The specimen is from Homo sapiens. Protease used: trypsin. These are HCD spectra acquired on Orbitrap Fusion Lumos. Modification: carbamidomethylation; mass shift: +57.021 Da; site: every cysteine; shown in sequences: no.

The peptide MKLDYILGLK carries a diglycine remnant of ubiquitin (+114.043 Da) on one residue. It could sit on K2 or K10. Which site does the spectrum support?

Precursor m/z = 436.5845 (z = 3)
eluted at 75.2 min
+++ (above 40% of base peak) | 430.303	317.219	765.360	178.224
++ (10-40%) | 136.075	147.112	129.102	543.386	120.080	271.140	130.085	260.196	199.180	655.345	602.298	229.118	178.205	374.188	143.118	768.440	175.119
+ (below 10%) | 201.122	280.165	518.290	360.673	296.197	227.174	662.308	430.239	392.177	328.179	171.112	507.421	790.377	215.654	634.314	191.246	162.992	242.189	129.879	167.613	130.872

The location is K2: MK[+114.0429]LDYILGLK. For y3+ at 317.219, y4+ at 430.303 and b5+ at 765.360, K2 gives a match and placement on K10 gives none.

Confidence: confident, 99%
Labelled peaks: 147.112 [y1+ +K]; 260.196 [y2+ +L]; 317.219 [y3+ +G]; 430.303 [y4+ +L]; 215.654 [y4++]; 543.386 [y5+ +I]; 374.188 [b2+ +MK[+114.0429]]; 602.298 [b4+ +LD]; 765.360 [b5+ +Y]; 129.102 [y1-H2O+]; 130.085 [y1-NH3+]; 242.189 [y2-H2O+]; 143.118 [int(LG-CO)]; 171.112 [int(LG)]; 199.180 [int(IL-CO)]; 201.122 [int(LD-CO)]; 227.174 [int(IL)]; 229.118 [int(LD)]; 136.075 [immonium Y]